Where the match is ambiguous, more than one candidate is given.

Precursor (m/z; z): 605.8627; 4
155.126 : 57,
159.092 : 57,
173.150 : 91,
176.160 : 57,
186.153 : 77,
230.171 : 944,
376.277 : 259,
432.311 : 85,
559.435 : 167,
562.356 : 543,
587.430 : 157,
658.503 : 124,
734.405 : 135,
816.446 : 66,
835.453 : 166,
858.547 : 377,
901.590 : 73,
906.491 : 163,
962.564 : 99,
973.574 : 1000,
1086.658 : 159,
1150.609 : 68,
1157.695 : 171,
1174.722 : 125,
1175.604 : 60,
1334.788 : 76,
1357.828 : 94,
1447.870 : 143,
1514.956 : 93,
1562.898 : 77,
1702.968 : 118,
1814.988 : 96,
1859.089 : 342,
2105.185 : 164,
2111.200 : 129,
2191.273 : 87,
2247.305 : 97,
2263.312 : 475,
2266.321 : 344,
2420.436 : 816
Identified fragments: 159.09 immonium W; 230.17 cleaved tag; 376.28 y_1; 559.44 a_1; 562.36 y_2; 587.43 b_1; 658.50 a_2; 734.41 y_4; 835.45 y_5; 858.55 b_4; 906.49 y_6; 973.57 b_5; 1086.66 b_6; 1157.70 b_7; 1334.79 y_8; 1447.87 y_9; 1514.96 b_8; 1562.90 y_10; 1859.09 b_12; 2420.44 p
Sequence: (tmt)-K(tmt)VGDDIAK(tmt)ATGDWK(tmt) (prob. 0.99)
Modified residues: a TMT 6/10/11-plex tag on the N-terminus, a TMT 6/10/11-plex tag on K1, a TMT 6/10/11-plex tag on K8 and a TMT 6/10/11-plex tag on K14
Monoisotopic mass: 2419.4246 Da
Explained intensity: 71%
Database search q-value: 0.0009
From protein: Large ribosomal subunit protein uL11 (RPL12, P30050)
Protein positions: 41-54
Precursor neutral mass: 2419.422 Da
Residues whose order the peaks leave open: V2-D4, G11-D12

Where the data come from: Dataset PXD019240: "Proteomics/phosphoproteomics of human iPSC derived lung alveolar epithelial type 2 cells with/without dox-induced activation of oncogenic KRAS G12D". Sample from Homo sapiens. The sample: strain: iPSC line with NKX2-1 GFP and SFTPC tdTomato reporters; material: iPSC-derived alveolar epithelial type 2 cells; genotype: doxycycline-inducible KRAS G12D in AAVS1; extract: whole proteome; tmt mix: doxycycline vs vehicle. Cleavage enzyme: trypsin. Acquired on Q Exactive HF-X. Processing: isotope clusters collapsed and converted to charge 1; other peaks left as measured.